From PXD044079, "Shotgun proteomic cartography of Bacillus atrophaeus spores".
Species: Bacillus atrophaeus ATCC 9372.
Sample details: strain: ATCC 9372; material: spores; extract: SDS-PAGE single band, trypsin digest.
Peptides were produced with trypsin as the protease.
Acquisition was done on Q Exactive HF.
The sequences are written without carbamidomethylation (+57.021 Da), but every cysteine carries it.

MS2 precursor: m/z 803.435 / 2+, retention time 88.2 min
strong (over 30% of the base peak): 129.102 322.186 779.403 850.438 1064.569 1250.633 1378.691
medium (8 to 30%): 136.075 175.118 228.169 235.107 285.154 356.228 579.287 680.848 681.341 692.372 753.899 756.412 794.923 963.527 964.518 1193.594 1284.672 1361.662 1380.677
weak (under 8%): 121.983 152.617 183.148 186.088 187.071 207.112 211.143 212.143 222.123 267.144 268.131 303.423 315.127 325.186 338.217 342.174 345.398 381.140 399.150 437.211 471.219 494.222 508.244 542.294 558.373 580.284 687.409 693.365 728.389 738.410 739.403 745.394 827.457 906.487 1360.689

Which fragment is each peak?
175.118: y1 +R
322.186: y2 +F
437.211: y3 +D
508.244: y4 +A
579.287: y5 +A
692.372: y6 +I
779.403: y7 +S
850.438: y8 +A
963.527: y9 +L
1064.569: y10 +T
1250.633: y12 +GE
1378.691: y13 +Q
753.899: y14^2+ +K
228.169: b2 +VK
356.228: b3 +Q
542.294: b5 +GE
827.457: b8 +TLA
1284.672: b13
1360.689: y13-H2O
1361.662: y13-NH3
680.848: y13-H2O^2+
681.341: y13-NH3^2+
211.143: b2-NH3
338.217: b3-H2O
738.410: b7-H2O
739.403: b7-NH3
794.923: precursor-NH3^2+
186.088: internal QG
187.071: internal GE
315.127: internal QGE

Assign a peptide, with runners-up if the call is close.
VKQGETLASIAADFR
Match probability: 0.99
Close rivals: -

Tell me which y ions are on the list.
y1, y2, y3, y4, y5, y6, y7, y8, y9, y10, y12, y13 and y14.